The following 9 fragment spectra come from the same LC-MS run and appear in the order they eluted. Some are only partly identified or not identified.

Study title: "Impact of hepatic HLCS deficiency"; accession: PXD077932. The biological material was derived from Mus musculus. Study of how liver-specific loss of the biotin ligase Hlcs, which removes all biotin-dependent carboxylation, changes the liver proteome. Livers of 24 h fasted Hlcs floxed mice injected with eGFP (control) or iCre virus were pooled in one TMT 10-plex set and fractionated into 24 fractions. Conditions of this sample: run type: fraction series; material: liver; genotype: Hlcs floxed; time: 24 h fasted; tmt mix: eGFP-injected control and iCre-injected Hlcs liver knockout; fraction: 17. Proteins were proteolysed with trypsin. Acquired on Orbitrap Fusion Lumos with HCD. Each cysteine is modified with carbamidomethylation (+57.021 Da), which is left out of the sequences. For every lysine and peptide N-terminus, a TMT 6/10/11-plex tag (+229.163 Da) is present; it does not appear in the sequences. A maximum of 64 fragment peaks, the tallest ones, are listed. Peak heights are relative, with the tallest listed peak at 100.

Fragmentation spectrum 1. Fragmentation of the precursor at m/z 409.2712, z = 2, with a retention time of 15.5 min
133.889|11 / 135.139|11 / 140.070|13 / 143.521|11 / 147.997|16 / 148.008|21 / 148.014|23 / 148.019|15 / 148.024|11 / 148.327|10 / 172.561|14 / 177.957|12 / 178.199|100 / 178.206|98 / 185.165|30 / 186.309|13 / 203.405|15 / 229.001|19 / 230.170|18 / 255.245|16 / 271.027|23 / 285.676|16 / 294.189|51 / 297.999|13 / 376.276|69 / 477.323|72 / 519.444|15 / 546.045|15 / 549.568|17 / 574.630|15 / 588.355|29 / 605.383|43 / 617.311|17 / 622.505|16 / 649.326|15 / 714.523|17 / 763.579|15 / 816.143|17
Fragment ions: nothing assigned
Possible peptides: unidentified

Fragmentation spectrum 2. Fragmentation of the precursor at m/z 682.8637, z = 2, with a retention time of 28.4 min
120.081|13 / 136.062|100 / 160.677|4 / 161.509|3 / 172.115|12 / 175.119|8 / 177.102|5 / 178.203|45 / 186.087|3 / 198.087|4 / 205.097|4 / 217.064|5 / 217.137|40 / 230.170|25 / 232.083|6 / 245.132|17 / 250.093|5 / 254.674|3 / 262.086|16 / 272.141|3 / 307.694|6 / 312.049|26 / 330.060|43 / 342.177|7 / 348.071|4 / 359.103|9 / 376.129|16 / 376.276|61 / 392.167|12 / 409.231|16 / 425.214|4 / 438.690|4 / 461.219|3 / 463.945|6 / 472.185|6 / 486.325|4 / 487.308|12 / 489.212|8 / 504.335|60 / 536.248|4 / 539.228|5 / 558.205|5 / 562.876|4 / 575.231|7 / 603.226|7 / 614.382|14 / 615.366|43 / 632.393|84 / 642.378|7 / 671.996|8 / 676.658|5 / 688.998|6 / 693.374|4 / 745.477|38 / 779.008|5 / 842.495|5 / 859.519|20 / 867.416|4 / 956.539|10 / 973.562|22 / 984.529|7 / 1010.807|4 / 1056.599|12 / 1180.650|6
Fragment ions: nothing assigned
Possible peptides: unassigned

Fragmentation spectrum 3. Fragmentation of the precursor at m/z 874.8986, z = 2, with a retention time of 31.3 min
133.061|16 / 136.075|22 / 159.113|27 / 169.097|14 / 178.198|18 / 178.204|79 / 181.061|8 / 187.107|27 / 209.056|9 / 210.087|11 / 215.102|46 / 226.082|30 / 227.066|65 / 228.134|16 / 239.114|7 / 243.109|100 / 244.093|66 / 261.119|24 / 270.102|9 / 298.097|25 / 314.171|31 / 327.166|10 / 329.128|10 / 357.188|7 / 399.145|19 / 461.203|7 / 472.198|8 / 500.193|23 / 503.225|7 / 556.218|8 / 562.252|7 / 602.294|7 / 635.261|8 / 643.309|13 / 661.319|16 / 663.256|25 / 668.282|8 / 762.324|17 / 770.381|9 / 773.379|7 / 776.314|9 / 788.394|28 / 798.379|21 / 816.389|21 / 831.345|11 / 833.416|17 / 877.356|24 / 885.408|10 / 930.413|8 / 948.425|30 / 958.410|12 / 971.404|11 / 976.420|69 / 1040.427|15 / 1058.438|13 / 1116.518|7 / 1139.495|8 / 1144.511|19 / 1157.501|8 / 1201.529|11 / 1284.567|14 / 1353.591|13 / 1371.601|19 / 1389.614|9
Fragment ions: nothing assigned
Possible peptides: unknown

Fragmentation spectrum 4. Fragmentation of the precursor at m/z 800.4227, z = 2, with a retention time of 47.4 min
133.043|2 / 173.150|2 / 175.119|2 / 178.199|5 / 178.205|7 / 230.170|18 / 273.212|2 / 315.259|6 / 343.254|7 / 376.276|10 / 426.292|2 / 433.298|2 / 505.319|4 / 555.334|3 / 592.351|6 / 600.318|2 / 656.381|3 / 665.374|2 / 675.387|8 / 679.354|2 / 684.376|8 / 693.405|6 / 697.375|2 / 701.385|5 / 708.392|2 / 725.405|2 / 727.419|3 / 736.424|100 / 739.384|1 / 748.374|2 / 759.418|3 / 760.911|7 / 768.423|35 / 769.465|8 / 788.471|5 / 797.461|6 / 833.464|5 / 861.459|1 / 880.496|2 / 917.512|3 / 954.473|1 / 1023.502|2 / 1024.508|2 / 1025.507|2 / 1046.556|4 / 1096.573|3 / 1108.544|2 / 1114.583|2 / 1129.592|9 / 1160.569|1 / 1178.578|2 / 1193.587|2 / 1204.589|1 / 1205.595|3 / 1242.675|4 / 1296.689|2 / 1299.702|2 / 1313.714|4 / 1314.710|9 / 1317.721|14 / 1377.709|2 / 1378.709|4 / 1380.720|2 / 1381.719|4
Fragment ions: 230.170 whole tag | 315.259 a1 | 343.254 b1 | 376.276 y1 | 426.292 b2-CH4SO | 505.319 y2 | 555.334 b3-CH4SO | 592.351 y3 | 675.387 y4-CH4SO | 684.376 b4-CH4SO | 739.384 y4 | 748.374 b4 | 768.423 parent-CH4SO++ | 788.471 y5-CH4SO | 797.461 b5-CH4SO | 833.464 a5 | 861.459 b5 | 917.512 y6-CH4SO | 1046.556 y7-CH4SO | 1160.569 b8-CH4SO | 1193.587 y8-CH4SO
Possible peptides:
#1 LM(+15.99)EEIM(+15.99)SEK (90%)
Species: Mus musculus

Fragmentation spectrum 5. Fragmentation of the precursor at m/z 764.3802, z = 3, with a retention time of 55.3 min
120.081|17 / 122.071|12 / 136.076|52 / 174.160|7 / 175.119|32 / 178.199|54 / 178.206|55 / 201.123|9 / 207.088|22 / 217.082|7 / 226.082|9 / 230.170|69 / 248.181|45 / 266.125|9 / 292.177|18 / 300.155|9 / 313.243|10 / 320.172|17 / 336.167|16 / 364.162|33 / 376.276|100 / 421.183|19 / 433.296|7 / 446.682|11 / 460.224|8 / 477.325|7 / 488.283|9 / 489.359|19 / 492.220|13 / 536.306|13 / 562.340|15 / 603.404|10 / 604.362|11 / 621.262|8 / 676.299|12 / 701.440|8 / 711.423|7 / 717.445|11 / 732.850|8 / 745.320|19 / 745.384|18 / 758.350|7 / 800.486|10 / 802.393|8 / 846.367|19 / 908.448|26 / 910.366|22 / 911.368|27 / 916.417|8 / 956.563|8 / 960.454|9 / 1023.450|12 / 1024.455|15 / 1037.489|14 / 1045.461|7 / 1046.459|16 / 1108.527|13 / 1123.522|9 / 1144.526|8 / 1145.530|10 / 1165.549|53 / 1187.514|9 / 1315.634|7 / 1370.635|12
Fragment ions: 136.076 immonium Y | 230.170 whole tag | 376.276 y1 | 460.224 b2 | 489.359 y2 | 603.404 y3 | 676.299 b4 | 717.445 y4 | 745.320 b5-H2O | 800.486 y5-CH4SO | 846.367 b6-CH4SO | 910.366 b6 | 1023.450 b7
Possible peptides:
#1 DDSESM(+15.99)LYLQM(+15.99)NNLK (90%)

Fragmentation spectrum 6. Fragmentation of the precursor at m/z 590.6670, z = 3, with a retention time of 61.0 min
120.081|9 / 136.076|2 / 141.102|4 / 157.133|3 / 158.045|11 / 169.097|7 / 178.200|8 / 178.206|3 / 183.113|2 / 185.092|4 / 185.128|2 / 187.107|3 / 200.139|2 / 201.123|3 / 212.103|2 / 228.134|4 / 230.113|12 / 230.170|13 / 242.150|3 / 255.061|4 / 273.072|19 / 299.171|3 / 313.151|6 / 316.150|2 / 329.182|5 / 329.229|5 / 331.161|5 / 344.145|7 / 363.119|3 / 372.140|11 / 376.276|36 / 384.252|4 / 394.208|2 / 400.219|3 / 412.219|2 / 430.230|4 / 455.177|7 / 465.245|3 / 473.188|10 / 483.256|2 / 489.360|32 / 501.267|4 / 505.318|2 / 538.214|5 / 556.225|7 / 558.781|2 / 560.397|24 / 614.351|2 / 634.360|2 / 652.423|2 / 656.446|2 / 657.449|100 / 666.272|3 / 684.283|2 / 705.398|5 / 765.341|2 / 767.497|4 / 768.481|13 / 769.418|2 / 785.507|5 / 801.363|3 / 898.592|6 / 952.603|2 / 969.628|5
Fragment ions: nothing assigned
Possible peptides: no confident match

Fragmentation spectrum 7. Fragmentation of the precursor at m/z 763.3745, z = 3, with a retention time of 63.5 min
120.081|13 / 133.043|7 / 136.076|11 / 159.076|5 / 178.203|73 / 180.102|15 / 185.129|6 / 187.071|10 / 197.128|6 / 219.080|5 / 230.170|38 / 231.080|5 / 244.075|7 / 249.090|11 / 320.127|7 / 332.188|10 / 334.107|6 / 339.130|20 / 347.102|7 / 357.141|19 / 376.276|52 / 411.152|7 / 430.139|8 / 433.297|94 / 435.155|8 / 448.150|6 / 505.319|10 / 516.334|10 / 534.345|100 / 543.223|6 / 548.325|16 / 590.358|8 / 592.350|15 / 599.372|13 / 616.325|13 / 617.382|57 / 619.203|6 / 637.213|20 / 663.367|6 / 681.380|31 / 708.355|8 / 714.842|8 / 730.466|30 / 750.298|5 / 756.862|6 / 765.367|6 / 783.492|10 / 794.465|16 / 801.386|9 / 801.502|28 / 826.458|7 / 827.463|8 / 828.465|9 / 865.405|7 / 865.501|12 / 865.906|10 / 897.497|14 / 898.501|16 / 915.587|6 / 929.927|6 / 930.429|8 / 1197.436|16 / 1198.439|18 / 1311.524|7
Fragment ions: nothing assigned
Possible peptides: not identified

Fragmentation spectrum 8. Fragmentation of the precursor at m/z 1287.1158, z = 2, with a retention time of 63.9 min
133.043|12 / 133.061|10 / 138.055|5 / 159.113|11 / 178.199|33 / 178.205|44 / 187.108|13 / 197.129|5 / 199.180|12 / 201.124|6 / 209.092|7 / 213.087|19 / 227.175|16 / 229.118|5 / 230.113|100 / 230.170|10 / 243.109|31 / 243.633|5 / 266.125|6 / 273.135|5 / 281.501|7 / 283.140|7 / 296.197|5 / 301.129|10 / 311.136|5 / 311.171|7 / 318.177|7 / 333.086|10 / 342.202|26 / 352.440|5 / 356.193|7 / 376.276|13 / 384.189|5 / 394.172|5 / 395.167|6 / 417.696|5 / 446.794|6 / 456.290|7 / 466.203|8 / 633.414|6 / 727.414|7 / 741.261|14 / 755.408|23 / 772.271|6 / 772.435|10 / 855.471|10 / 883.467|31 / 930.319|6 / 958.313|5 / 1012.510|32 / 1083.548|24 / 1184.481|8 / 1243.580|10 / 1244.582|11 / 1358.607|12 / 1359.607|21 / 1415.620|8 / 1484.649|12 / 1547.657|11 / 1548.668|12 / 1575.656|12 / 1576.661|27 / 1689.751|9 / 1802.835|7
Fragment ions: nothing assigned
Possible peptides: unassigned

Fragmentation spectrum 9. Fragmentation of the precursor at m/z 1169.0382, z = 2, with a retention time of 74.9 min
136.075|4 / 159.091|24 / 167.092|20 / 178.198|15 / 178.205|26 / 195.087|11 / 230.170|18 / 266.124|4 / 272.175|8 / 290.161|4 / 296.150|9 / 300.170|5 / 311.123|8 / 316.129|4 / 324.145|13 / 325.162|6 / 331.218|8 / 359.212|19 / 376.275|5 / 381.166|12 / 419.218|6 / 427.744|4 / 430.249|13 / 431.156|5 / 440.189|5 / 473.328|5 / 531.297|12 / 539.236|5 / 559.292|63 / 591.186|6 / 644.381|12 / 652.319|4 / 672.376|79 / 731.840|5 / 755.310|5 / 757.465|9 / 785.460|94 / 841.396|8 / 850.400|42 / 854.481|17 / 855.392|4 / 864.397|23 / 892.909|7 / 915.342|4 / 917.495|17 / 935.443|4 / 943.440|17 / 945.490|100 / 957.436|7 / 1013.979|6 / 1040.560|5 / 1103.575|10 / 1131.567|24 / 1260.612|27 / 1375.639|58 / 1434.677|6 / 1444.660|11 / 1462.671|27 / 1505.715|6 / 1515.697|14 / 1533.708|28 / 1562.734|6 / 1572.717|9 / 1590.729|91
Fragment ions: 136.075 immonium Y | 159.091 immonium W | 167.092 internal-GH-CO | 195.087 internal-GH | 230.170 whole tag | 266.124 internal-AGH | 272.175 internal-WL-CO | 296.150 internal-HW-CO | 300.170 internal-WL | 311.123 y2 | 316.129 internal-WE | 324.145 internal-HW | 331.218 a1 | 359.212 b1 | 381.166 internal-GHW | 430.249 b2 | 431.156 internal-WED | 531.297 a3 | 539.236 y9++ | 559.292 b3 | 591.186 internal-CWED | 644.381 a4 | 672.376 b4 | 757.465 a5 | 785.460 b5 | 855.392 b13-H2O++ | 864.397 b13++ | 917.495 a6 | 945.490 b6 | 957.436 b14++ | 1013.979 b15++ | 1103.575 a7 | 1131.567 b7 | 1260.612 b8 | 1375.639 b9 | 1434.677 a10 | 1444.660 b10-H2O | 1462.671 b10 | 1505.715 a11 | 1515.697 b11-H2O | 1533.708 b11 | 1562.734 a12 | 1572.717 b12-H2O | 1590.729 b12
Possible peptides:
#1 EAELLCWEDSAGHWLYE (99%)